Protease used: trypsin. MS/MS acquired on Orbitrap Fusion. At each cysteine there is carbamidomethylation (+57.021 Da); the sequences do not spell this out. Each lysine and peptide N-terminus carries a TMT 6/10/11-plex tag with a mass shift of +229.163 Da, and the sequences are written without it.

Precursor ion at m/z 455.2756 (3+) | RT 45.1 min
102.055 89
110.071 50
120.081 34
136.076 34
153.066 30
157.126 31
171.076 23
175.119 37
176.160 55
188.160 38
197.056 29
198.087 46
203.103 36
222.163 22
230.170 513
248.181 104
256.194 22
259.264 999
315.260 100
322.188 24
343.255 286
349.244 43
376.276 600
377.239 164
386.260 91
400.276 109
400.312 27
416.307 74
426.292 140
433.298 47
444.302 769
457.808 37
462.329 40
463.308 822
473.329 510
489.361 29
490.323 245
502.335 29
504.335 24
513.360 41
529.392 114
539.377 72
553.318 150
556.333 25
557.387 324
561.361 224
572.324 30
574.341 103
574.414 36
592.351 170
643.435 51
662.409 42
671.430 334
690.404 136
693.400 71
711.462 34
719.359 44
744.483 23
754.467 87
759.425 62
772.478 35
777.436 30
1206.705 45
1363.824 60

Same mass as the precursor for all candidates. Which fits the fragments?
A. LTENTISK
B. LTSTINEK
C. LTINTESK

LTINTESK, option C.

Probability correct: 90%
Matched peaks: 102.055 imm E; 230.170 cleaved tag; 315.260 a1; 343.255 b1; 376.276 y1; 416.307 a2; 426.292 b2-H2O; 444.302 b2; 463.308 y2; 529.392 a3; 539.377 b3-H2O; 557.387 b3; 574.341 y3-H2O; 592.351 y3; 643.435 a4; 671.430 b4; 693.400 y4; 744.483 a5; 754.467 b5-H2O; 772.478 b5; 1363.824 precursor